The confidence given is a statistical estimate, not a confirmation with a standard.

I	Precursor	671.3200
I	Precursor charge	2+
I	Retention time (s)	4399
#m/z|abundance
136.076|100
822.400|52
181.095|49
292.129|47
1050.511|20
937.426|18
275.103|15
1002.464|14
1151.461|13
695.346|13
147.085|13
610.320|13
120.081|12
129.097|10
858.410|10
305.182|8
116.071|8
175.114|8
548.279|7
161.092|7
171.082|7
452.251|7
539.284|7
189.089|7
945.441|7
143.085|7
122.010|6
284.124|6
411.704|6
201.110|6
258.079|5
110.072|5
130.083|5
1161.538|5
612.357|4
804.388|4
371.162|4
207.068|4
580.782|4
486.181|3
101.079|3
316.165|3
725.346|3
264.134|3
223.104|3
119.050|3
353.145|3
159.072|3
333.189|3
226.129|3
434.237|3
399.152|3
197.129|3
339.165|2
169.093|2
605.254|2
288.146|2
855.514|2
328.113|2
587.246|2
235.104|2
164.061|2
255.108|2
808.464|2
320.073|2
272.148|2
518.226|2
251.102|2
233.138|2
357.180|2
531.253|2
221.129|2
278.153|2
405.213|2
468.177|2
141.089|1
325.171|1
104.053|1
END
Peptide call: YQIDPDASFSAK
Conf.: secure
Other possibilities: none found
Modifications: none | Molecular formula: C60H88N14O21 | Precursor error: +0.4 ppm | Explained intensity: 54% | Cleavages seen: 8 of 11 | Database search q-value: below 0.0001 | Protein's organism: Gallus gallus | Order not fixed by the main ion series: Y1-Q2, S10-K12
Peak identities:
mz,ion
136.076,Imm-Y
822.400,y8
292.129,b2
1050.511,y10
937.426,y9
275.103,b2-17
610.320,y6
120.081,Imm-F
305.182,y3
452.251,y4
539.284,y5
284.124,int. PDA
411.704,y8^2+
1161.538,y11-17
804.388,y8-18
580.782,y11-18^2+
725.346,y7
264.134,a2
434.237,y4-18
399.152,int. DPDA
605.254,int. PDASFS
328.113,int. DPD
518.226,int. PDASF
405.213,b3

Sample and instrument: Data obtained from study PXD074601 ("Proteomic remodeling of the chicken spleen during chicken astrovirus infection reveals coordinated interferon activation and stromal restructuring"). The sample originates from Gallus gallus. Conditions of this sample: strain: specific-pathogen-free White Leghorn; material: spleen; time: 4 days post-infection. The digest was prepared with trypsin. The data come from Q Exactive.